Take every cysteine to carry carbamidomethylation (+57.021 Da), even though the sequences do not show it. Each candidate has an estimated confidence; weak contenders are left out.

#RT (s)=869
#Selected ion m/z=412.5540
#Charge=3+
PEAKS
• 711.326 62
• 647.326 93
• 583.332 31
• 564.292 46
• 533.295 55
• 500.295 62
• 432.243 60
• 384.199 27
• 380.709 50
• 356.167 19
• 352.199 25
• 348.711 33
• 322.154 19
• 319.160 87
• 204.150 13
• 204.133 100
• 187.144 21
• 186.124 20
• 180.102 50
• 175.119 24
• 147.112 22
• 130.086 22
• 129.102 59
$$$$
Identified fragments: b2^2+ (129.102), y1-17 (130.086), y1 (147.112), y2-18 (186.124), y2 (204.133), y3 (319.160), y4 (432.243), y5 (533.295)
Sequence: KKSEETTIDGK [firm, 99%]
Mods: none
Molecular formula: C51H90N14O21
Calculated monoisotopic mass: 1234.6405 Da
Mass error: -0.3 ppm
Explained intensity: 42%
Bonds covered: 6 of 10
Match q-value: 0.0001
Protein's organism: Mus musculus

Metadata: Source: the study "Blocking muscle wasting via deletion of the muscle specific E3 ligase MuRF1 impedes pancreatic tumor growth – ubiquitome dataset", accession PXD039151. This sample is of Mus musculus origin. Sample details: material: tibialis anterior muscle (pooled); extract: diGly (K-ε-GG) ubiquitin remnant peptide enrichment. enzyme=trypsin. Instrument: Orbitrap Fusion Lumos (fragmentation by HCD).